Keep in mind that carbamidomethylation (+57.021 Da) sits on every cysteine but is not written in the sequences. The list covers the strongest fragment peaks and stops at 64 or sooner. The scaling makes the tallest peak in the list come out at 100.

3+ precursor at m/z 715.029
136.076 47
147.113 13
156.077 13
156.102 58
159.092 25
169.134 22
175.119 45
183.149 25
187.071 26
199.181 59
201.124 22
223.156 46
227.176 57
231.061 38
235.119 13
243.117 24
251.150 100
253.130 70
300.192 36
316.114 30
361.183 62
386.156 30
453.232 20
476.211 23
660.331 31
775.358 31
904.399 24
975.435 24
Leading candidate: ILLQGTPVAQM[Oxidation]AEDAIDGER (good, 90%)
Theoretical neutral mass: 2142.0627 Da
Share of listed intensity explained: 38%
Cleavages seen: 8 of 19
Species: Equus caballus
Measured neutral mass: 2142.065 Da
Matched peaks:
175.119,y1+
199.181,a2+
227.176,b2+
316.114,internal-AED
361.183,y3+
476.211,y4+
660.331,y6+
775.358,y7+
904.399,y8+
975.435,y9+

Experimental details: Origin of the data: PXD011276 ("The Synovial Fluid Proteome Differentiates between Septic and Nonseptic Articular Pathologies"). Source organism: Equus caballus. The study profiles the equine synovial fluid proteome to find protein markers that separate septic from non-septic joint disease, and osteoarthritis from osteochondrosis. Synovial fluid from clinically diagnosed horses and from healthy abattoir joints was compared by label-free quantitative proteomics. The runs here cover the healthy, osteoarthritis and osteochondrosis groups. Synovial fluid treated with hyaluronidase, low-abundance proteins enriched with ProteoMiner beads, on-bead trypsin digestion with RapiGest; nano-LC C18 2 h gradient, Q Exactive HF positive DDA top12 HCD; Progenesis QI label-free quantification. Conditions of this sample: material: synovial fluid; health: healthy; collection: post mortem, abattoir; extract: ProteoMiner low-abundance protein enrichment, on-bead tryptic digest. Proteolysis: trypsin.